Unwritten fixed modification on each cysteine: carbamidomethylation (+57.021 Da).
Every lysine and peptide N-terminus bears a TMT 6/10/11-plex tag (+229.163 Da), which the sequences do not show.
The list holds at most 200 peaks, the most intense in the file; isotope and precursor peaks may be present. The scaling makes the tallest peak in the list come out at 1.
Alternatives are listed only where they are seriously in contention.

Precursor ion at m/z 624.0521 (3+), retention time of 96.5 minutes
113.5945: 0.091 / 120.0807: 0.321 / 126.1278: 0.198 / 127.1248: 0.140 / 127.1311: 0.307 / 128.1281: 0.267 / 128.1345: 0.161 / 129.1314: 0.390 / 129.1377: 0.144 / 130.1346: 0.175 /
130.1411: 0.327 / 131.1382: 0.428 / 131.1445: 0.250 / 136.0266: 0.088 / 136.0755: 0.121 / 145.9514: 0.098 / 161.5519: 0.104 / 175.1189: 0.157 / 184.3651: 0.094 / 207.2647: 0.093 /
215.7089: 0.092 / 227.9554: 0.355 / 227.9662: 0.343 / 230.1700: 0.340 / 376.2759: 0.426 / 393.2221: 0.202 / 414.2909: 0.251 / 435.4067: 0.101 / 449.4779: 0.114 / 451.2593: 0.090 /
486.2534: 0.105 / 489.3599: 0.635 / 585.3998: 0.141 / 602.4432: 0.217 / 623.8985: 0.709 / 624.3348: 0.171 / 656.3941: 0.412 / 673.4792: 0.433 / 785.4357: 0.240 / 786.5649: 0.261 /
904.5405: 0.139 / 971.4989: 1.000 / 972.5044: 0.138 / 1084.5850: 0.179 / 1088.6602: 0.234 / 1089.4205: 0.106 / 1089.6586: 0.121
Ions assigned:
376.28 y(1)
489.36 y(2)
602.44 y(3)
673.48 y(4)
786.56 y(5)
414.29 b(2)
656.39 b(4)
785.44 b(5)
971.50 b(7)
1084.59 b(8)
230.17 whole tag
126.13 reporter
127.12 reporter
127.13 reporter
128.13 reporter
128.13 reporter
129.13 reporter
129.14 reporter
130.13 reporter
130.14 reporter
131.14 reporter
131.14 reporter
972.50 b(7) 13C
Interpretation: LANQEADILALLK (high)
Modifications: only the fixed ones
Molecular formula: C79[13C]8H150N18[15N]2O24
Calculated monoisotopic mass: 1869.1341 Da
Matched intensity: 64%
Bond coverage: 9 of 12
Protein match: Zinc finger SWIM domain-containing protein 8 homolog (Dora, Q9VWN9)
Position in protein: 1059-1071

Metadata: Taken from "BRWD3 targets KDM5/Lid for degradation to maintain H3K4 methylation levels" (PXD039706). Origin (species): Drosophila melanogaster. Digest: trypsin. Recorded with HCD fragmentation (instrument: Orbitrap Fusion).